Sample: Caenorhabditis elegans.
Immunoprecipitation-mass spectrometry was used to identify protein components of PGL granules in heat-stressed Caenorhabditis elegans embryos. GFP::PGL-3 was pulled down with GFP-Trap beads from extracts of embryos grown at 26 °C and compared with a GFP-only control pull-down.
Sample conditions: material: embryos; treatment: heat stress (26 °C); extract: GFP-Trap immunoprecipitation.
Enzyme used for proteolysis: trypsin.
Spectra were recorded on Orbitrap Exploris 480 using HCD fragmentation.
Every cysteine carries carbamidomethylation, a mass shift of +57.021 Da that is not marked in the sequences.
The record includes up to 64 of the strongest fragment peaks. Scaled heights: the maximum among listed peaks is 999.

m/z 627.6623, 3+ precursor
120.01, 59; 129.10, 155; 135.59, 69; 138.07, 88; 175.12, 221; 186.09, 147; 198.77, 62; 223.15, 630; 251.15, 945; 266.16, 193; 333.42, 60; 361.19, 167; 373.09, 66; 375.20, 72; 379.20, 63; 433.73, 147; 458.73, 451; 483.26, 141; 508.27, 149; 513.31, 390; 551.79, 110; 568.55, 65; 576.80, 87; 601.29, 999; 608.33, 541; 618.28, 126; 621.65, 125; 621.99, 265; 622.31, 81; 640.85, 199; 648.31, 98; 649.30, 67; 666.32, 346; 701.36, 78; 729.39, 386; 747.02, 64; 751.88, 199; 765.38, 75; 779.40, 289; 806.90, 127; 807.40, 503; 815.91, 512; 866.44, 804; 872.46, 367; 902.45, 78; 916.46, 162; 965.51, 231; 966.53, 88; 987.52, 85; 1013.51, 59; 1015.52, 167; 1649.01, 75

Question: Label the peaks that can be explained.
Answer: 175.12 = y1 | 223.15 = a2 | 251.15 = b2 | 266.16 = internal HK | 361.19 = b3-H2O | 375.20 = y3 | 379.20 = b3 | 433.73 = y7++ | 458.73 = b8++ | 483.26 = y8++ | 508.27 = b9++ | 551.79 = y9++ | 576.80 = b10++ | 601.29 = y5 | 608.33 = y10++ | 621.65 = prec-H2O+++ | 621.99 = prec-NH3+++ | 640.85 = b11++ | 648.31 = b6-H2O | 649.30 = b6-NH3 | 666.32 = b6 | 701.36 = y12++ | 729.39 = y6 | 751.88 = y13++ | 779.40 = b7 | 806.90 = y14-H2O++ | 807.40 = y14-NH3++ | 815.91 = y14++ | 866.44 = y7 | 872.46 = y15++ | 916.46 = b8 | 965.51 = y8 | 1015.52 = b9

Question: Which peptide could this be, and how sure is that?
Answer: HLQTADLHVHKPEAER (confident, 99%)